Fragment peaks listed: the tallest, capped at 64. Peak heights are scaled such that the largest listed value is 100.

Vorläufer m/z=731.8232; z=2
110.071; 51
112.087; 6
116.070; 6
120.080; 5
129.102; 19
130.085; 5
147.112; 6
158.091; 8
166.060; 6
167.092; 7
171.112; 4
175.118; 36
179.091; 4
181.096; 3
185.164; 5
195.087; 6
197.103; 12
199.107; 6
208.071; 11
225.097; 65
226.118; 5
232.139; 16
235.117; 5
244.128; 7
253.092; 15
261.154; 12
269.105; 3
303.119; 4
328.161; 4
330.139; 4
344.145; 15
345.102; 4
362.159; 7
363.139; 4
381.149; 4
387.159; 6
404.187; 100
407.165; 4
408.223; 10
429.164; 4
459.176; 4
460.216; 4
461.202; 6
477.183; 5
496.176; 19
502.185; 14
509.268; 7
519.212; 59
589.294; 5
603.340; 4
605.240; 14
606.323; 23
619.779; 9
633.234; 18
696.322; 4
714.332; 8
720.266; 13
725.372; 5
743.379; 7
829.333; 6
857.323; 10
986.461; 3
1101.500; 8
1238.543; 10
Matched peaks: y(1) +K at 147.112 | y(2) +N at 261.154 | y(3) +F at 408.223 | y(4) +T at 509.268 | y(5) +P at 606.323 | y(6) +H at 743.379 | y(8) +QD at 986.461 | y(9) +D at 1101.500 | y(10) +H at 1238.543 | y(10)++ at 619.779 | b(2) +SH at 225.097 | b(3) +H at 362.159 | b(4) +D at 477.183 | b(5) +Q at 605.240 | b(6) +D at 720.266 | b(7) +H at 857.323 | b(7)++ at 429.164 | y(1)-H2O at 129.102 | y(1)-NH3 at 130.085 | y(2)-NH3 at 244.128 | y(5)-NH3 at 589.294 | y(6)-H2O at 725.372 | b(3)-H2O at 344.145 | b(4)-H2O at 459.176 | b(9)-H2O++ at 519.212 | a(2) at 197.103 | a(7) at 829.333 | PT-CO internal at 171.112 | PT-H2O internal at 181.096 | PT internal at 199.107 | HP internal at 235.117 | HD internal at 253.092 | HDQ internal at 381.149 | PTFN internal at 460.216 | HDQD internal at 496.176 | Imm-H at 110.071 | Imm-F at 120.080
Possible sequences:
  SHHDQDHPTFNK (99%)
Modifications: none | Chemical formula: C62H87N21O21 | Backbone bonds with an ion: 10 of 11 | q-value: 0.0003 | Protein match: Alpha-1-antitrypsin (SERPINA1, P01009) | Protein positions: 38-49 | Peptide ends: one end was not made by the enzyme

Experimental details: Species listed for the study: Mycobacterium tuberculosis and Homo sapiens. Experimental condition: extract: FASP tryptic digest. Proteolysis was carried out with trypsin. Measured on Q Exactive (HCD).